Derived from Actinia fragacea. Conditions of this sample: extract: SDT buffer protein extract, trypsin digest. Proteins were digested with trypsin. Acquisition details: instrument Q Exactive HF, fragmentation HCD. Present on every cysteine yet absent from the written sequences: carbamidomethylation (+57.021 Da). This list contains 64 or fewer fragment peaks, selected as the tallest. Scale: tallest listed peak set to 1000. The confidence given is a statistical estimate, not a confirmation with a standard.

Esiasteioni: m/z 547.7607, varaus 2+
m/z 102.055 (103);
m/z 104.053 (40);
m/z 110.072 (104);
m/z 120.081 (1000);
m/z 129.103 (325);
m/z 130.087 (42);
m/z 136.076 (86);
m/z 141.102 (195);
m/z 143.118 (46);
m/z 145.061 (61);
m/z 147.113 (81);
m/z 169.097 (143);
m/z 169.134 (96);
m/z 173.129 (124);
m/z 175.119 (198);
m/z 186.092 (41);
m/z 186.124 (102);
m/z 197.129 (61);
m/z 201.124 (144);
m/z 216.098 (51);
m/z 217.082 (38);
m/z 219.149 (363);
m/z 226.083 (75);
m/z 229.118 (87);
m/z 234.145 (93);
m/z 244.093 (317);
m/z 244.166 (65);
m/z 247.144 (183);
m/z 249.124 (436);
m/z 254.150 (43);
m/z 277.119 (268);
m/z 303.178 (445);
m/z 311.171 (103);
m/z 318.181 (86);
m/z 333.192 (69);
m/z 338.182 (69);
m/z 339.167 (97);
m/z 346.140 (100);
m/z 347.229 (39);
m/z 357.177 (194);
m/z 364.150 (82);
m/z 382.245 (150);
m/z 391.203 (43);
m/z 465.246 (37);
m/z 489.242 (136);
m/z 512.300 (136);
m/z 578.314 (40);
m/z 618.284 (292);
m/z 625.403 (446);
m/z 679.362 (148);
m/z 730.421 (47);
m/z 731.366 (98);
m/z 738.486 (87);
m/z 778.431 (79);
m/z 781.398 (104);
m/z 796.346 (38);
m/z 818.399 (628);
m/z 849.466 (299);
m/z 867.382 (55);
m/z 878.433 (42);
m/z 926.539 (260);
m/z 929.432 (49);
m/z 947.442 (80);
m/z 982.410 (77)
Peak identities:
102.055 → imm E
120.081 → imm F
173.129 → int(SI-CO)
175.119 → y1
201.124 → int(SI)
216.098 → int(DQ-CO)
217.082 → int(ES)
244.093 → int(DQ)
249.124 → a2
277.119 → b2
303.178 → y2
346.140 → b3-H2O
364.150 → b3
489.242 → y4
618.284 → y5
731.366 → y6
818.399 → y7
929.432 → y8-H2O
947.442 → y8
Likeliest peptide: FESIEADQR
Certainty: 99%
Mods: none; Molecular formula: C46H71N13O18; Calculated monoisotopic mass: 1093.5040 Da; Precursor error: +2.6 ppm; Intensity explained: 47%; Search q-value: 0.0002; Source protein: 4-hydroxyphenylpyruvate dioxygenase (LOC116288807, A0A6P8H8F0); Residues: 1043-1051; Precursor neutral mass: 1093.507 Da; Peptide ends: one end was not made by the enzyme